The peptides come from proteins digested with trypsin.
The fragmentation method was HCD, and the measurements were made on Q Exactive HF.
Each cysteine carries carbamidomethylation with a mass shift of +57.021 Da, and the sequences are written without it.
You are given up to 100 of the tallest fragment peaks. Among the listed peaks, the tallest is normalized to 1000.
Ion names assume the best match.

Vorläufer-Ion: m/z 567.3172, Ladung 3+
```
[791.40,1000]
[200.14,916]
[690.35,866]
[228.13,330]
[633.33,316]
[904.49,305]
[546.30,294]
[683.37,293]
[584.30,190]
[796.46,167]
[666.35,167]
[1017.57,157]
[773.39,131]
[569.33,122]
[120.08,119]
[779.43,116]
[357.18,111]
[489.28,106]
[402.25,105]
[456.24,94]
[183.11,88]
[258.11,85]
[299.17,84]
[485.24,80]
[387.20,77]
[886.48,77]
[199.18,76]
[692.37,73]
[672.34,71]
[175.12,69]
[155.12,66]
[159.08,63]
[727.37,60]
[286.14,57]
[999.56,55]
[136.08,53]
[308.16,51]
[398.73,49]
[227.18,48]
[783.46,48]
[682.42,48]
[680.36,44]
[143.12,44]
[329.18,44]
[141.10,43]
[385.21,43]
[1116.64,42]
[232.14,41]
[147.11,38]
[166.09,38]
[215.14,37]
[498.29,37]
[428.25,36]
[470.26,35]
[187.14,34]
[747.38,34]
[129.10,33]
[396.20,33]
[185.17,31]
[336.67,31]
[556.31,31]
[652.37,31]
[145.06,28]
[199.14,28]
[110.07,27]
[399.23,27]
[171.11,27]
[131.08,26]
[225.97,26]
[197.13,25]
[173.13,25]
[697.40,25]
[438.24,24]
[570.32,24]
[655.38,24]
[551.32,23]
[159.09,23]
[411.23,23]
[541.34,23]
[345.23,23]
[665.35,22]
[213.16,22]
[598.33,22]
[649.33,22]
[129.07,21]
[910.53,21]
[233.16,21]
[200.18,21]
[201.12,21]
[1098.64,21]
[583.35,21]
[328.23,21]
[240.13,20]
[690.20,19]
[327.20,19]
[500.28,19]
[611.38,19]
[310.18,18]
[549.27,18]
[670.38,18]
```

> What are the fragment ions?
175.12: y(1); 232.14: y(2); 345.23: y(3); 402.25: y(4); 489.28: y(5); 546.30: y(6); 633.33: y(7); 690.35: y(8); 791.40: y(9); 396.20: y(9)^2; 904.49: y(10); 1017.57: y(11); 1116.64: y(12); 228.13: b(2); 299.17: b(3); 485.24: b(5); 584.30: b(6); 683.37: b(7); 796.46: b(8); 308.16: y(7)-H2O^2; 672.34: y(8)-H2O; 336.67: y(8)-H2O^2; 773.39: y(9)-H2O; 387.20: y(9)-H2O^2; 886.48: y(10)-H2O; 999.56: y(11)-H2O; 500.28: y(11)-H2O^2; 1098.64: y(12)-H2O; 666.35: b(7)-NH3; 779.43: b(8)-NH3; 200.14: a(2); 556.31: a(6); 129.07: internal-AG; 131.08: internal-TG-CO; 143.12: internal-GI-CO; 145.06: internal-GS; 159.08: internal-TG; 171.11: internal-GI; 185.17: internal-VL-CO; 187.14: internal-IT-CO; 197.13: internal-IT-H2O; 199.14: internal-VV; 199.18: internal-LI-CO; 213.16: internal-VL; 215.14: internal-IT; 227.18: internal-LI; 258.11: internal-AGE; 286.14: internal-GEV; 328.23: internal-LIT; 357.18: internal-AGEV; 385.21: internal-GEVV

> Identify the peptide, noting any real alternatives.
NIAGEVVLITGSGSGIGR (confidence 0.99)

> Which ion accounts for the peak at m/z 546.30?
The signal at m/z 546.30 corresponds to y(6), namely the last 6 residues (GSGIGR), charge 1+.

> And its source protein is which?
Synenkephalin (F2P81_001138, A0A6A4TQH0), residues 309 to 326 (not unique: other genes encoding it, 2).